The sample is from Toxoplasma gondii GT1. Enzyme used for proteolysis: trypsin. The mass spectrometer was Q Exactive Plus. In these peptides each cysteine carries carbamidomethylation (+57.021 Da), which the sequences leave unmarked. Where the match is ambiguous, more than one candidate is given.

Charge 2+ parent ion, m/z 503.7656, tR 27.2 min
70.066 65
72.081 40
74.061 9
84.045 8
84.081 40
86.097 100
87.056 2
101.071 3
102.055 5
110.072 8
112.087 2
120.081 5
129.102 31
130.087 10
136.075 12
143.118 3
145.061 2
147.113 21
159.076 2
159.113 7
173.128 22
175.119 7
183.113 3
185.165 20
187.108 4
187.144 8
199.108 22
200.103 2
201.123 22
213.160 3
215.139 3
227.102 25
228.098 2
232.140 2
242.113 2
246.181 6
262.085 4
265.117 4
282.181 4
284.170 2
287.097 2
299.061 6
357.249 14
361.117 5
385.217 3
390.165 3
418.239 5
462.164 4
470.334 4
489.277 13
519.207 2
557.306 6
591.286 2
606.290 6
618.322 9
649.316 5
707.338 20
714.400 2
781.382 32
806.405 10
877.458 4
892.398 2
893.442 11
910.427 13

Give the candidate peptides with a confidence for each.
LSVTCAEVK, confident

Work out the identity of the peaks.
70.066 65 ?
72.081 40 imm V
74.061 9 imm T
84.045 8 imm E-H2O
84.081 40 imm K-NH3
86.097 100 imm L/I
87.056 2 ?
101.071 3 ?
102.055 5 imm E
110.072 8 ?
112.087 2 ?
120.081 5 ?
129.102 31 y1-H2O
130.087 10 y1-NH3
136.075 12 ?
143.118 3 ?
145.061 2 ?
147.113 21 y1
159.076 2 ?
159.113 7 ?
173.128 22 a2
175.119 7 ?
183.113 3 b2-H2O
185.165 20 ?
187.108 4 ?
187.144 8 ?
199.108 22 ?
200.103 2 ?
201.123 22 b2
213.160 3 ?
215.139 3 ?
227.102 25 ?
228.098 2 ?
232.140 2 ?
242.113 2 ?
246.181 6 y2
262.085 4 ?
265.117 4 ?
282.181 4 b3-H2O
284.170 2 ?
287.097 2 ?
299.061 6 ?
357.249 14 ?
361.117 5 int CAE
385.217 3 ?
390.165 3 ?
418.239 5 ?
462.164 4 int TCAE
470.334 4 ?
489.277 13 ?
519.207 2 ?
557.306 6 ?
591.286 2 ?
606.290 6 y5
618.322 9 ?
649.316 5 ?
707.338 20 y6
714.400 2 ?
781.382 32 ?
806.405 10 y7
877.458 4 ?
892.398 2 ?
893.442 11 y8
910.427 13 ?